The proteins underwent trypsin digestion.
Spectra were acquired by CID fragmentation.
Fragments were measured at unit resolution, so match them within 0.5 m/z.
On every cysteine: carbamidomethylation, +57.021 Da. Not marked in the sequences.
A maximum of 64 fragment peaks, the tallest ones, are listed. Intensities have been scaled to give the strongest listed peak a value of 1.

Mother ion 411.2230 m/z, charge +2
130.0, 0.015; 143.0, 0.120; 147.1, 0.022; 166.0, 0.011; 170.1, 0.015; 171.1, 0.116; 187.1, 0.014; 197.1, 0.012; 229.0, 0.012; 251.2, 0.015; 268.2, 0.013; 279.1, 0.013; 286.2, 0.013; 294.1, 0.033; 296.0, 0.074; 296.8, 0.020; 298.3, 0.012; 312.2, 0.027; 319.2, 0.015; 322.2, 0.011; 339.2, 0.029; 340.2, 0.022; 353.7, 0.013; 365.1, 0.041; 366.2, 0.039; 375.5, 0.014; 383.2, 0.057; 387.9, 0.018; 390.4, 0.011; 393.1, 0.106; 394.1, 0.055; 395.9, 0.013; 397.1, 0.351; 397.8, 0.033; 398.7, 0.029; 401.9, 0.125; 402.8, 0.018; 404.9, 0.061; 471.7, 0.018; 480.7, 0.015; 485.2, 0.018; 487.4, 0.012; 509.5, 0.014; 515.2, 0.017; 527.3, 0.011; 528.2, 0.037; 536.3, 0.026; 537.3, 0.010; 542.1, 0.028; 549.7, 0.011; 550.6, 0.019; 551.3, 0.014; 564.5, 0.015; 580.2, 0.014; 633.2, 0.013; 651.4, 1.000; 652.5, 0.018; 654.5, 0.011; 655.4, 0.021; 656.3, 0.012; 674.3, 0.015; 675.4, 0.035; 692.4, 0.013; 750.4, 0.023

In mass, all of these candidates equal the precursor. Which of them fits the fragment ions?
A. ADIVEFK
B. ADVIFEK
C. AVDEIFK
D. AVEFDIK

Candidate C: AVDEIFK. Tally of matched b and y ions: 8 for A, 9 for B, 11 for C and 6 for D.

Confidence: 95%
Peak labels:
147.1 → y1+
294.1 → y2+
536.3 → y4+
651.4 → y5+
750.4 → y6+
171.1 → b2+
528.2 → b5+
675.4 → b6+
397.1 → b4-H2O+
143.0 → a2+
401.9 → precursor-H2O++
537.3 → y4+ isotope
652.5 → y5+ isotope